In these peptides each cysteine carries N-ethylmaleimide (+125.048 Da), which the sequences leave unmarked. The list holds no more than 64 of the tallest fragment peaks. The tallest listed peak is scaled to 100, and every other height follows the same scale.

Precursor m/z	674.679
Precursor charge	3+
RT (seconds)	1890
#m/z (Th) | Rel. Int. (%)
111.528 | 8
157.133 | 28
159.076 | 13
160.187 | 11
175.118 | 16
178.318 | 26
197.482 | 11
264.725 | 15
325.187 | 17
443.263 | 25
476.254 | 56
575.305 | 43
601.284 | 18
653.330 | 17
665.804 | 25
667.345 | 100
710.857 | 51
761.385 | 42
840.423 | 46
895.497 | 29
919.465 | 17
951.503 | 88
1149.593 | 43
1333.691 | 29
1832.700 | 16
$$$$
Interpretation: LASASATSPSPTPSTGSHPLR (very likely, 90%)
Modifications: none; Calculated monoisotopic mass: 2021.0178 Da; Share of listed intensity explained: 75%; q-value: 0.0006; Neutral mass: 2021.015 Da; Peptide ends: one end was not made by the enzyme; Order not fixed by the main ion series: L1-A2, S3-A4, S5-A6, P9-S10, P11-T12, P13-L20
Peak labels:
ion	m/z
y13++	667.35
y9	951.50
y9++	476.25
y14++	710.86
y17++	840.42
y11++	575.31
y11	1149.59
y15++	761.39
y13	1333.69
a2	157.13
y19++	919.47
b4-H2O	325.19
y1	175.12
int. AS	159.08

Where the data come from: The study's record names Yarrowia lipolytica and Rhodotorula toruloides. Experimental condition: strain: IFO0880; material: cells; method: label-free data-dependent acquisition, Orbitrap Fusion Lumos. Digestion: trypsin. Tandem mass spectra were obtained by HCD.